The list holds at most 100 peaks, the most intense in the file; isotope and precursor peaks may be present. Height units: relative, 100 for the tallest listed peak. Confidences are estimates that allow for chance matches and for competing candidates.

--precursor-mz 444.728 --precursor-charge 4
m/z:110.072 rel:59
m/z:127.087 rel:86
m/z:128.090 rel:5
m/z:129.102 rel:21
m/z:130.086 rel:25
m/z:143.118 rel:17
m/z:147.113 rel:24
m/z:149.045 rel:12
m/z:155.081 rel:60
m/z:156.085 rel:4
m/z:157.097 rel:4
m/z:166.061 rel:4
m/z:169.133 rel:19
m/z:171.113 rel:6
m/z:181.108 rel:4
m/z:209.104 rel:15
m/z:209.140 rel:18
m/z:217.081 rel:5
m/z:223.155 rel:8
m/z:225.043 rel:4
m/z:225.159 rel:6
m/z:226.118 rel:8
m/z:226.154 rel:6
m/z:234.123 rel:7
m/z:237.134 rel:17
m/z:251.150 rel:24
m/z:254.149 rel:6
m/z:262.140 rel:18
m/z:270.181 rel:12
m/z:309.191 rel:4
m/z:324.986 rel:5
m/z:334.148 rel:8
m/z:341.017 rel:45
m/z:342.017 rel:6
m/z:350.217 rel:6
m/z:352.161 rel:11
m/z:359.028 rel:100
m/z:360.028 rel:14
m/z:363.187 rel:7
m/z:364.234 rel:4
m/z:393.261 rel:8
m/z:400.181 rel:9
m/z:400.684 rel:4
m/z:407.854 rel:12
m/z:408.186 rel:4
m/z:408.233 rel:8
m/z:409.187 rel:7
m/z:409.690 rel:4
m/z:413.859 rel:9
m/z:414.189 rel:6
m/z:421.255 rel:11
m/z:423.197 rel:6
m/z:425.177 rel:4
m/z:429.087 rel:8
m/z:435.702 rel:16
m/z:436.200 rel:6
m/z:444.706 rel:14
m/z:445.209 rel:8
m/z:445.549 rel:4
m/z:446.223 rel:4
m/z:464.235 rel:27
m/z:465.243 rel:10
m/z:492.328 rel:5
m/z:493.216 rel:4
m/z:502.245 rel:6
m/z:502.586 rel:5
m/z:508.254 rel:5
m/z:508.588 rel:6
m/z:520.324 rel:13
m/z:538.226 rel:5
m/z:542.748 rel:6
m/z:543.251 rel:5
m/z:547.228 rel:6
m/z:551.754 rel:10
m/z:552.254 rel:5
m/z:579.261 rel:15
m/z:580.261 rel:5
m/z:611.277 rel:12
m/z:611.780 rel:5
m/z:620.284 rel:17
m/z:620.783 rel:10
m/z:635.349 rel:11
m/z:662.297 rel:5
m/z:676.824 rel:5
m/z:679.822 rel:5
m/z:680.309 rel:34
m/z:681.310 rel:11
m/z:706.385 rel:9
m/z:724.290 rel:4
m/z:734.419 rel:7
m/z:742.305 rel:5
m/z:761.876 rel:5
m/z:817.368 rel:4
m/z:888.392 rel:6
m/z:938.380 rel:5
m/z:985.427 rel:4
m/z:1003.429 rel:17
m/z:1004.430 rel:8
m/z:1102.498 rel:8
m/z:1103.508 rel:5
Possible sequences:
- GPVGLLHVDAHTDTTDK (prob. 99%)
PTMs: none
Formula: C76H122N22O27
Share of listed intensity explained: 66%
Cleavages seen: 13 of 16
Protein's organism: Homo sapiens
Neutral mass: 1774.883 Da
Peaks accounted for: imm(H) 110.072, a2 127.087, a2 M+1 128.090, y1-H2O 129.102, y1-NH3 130.086, GL-CO internal 143.118, y1 147.113, b2 155.081, b2 M+1 156.085, VG internal 157.097, GL internal 171.113, AH-CO internal 181.108, AH internal 209.104, HV-CO internal 209.140, TD internal 217.081, LH-CO internal 223.155, a3 226.154, HV internal 237.134, LH internal 251.150, b3 254.149, y2 262.140, VGL internal 270.181, LHV internal 350.217, HVD internal 352.161, y3 363.187, LLH internal 364.234, y7-H2O++ 400.181, y7-H2O++ M+1 400.684, y7++ 409.187, y7++ M+1 409.690, y11+++ 413.859, GLLH internal 421.255, HVDA internal 423.197, DAHT internal 425.177, y8-H2O++ 435.702, y8-H2O++ M+1 436.200, y4-H2O 446.223, y4 464.235, LHVD internal 465.243, y9-H2O++ 493.216, y14+++ 508.254, y14+++ M+1 508.588, y10-H2O++ 542.748, y10-H2O++ M+1 543.251, y10++ 551.754, y10++ M+1 552.254, y5 579.261, y5 M+1 580.261, y11-H2O++ 611.277, y11-H2O++ M+1 611.780, y11++ 620.284, y11++ M+1 620.783, y6-H2O 662.297, y12++ 676.824, y6 680.309, y6 M+1 681.310, y14++ 761.876, y7 817.368, y9-H2O 985.427, y9 1003.429, y9 M+1 1004.430, y10 1102.498, y10 M+1 1103.508

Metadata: The specimen is from Homo sapiens. Method used for fragmentation: HCD.